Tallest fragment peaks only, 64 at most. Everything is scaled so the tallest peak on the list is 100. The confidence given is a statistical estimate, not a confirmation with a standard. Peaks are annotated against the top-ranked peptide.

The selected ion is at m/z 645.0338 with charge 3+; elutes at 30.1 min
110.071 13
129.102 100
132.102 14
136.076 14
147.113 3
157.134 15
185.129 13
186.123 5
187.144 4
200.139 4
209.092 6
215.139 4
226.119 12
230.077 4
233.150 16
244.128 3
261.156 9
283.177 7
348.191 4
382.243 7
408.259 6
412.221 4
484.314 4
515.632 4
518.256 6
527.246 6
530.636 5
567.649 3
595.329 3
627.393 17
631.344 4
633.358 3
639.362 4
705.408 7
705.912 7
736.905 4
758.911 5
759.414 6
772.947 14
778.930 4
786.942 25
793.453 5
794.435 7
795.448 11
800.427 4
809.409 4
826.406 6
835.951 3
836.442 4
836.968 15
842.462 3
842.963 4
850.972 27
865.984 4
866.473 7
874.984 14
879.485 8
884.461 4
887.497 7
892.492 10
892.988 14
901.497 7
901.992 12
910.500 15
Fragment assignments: y1 at 132.102, y2 at 233.150, y13^2 at 736.905, y14^2 at 793.453, y15^2 at 874.984, y16^2 at 910.500, b2 at 185.129, b3 at 348.191, b13^2 at 705.408, b14^2 at 786.942, b15^2 at 850.972, b16^2 at 901.497, y2-18 at 215.139, y15-18^2 at 865.984, y15-17^2 at 866.473, y16-17^2 at 901.992, b15-17^2 at 842.462, b16-18^2 at 892.492, b16-17^2 at 892.988, a2 at 157.134, precursor-17^3 at 639.362, immonium H at 110.071, immonium Y at 136.076, b13^2+i at 705.912, b15-17^2+i at 842.963
Best candidate: IAYLVGRKRSHAGYQTI
ID confidence: almost certain, 99%
Formula: C87H141N27O23
Bonds covered: 8 of 16
Organism: Homo sapiens
Neutral mass: 1932.080 Da
Order not fixed by the main ion series: V5-G13

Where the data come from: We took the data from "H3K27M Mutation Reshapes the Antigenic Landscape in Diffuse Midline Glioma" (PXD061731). The sample was obtained from Homo sapiens. Sample details: strain: BT245; material: cells; genotype: H3K27M knockout (mutant H3F3A allele disrupted); health: diffuse midline glioma, H3K27-altered; treatment: untreated; medium: tumour stem medium; extract: HLA class I immunoprecipitation (W6/32). The peptides went into the measurement without being digested by a protease. Acquired on Orbitrap Exploris 480 with HCD.